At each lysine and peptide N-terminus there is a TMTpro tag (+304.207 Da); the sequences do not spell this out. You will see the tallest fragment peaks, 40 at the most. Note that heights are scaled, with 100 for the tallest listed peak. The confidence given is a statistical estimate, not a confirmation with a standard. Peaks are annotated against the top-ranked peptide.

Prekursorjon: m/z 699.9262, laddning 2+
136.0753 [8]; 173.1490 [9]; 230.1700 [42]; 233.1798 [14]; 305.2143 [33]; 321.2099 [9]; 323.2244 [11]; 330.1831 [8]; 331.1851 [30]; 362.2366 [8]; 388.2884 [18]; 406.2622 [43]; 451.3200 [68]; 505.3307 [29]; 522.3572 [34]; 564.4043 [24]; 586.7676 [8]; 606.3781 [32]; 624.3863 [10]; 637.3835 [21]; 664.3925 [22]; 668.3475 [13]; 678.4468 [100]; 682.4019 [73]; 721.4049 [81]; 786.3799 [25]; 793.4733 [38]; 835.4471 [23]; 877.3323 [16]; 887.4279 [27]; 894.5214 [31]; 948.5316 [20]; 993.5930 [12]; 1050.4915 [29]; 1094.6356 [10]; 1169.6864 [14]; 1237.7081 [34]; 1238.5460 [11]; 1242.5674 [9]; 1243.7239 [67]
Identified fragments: 305.2143 is tag ion, 406.2622 is b1+, 451.3200 is y1+, 505.3307 is b2+, 564.4043 is y2+, 678.4468 is y3+, 721.4049 is b4+, 835.4471 is b5+, 894.5214 is y5+, 948.5316 is b6+, 993.5930 is y6+
Interpretation: TVSENLK, probability 90%
Mods: only the fixed ones
Monoisotopic mass: 1397.8375 Da
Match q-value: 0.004
Protein match: DNA helicase MCM8 (Mcm8, Q9CWV1)
Location: 565-571
Protein's organism: Mus musculus
Observed mass: 1397.838 Da
Residues whose order the peaks leave open: S3-E4

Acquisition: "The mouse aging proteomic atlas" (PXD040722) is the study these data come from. The sample was taken from Mus musculus. The sample: strain: C57BL/6J; genotype: wild type; mixed in run: ages 6, 15, 24 and 30 months. Enzyme used for proteolysis: trypsin. Spectra from Orbitrap Fusion Lumos.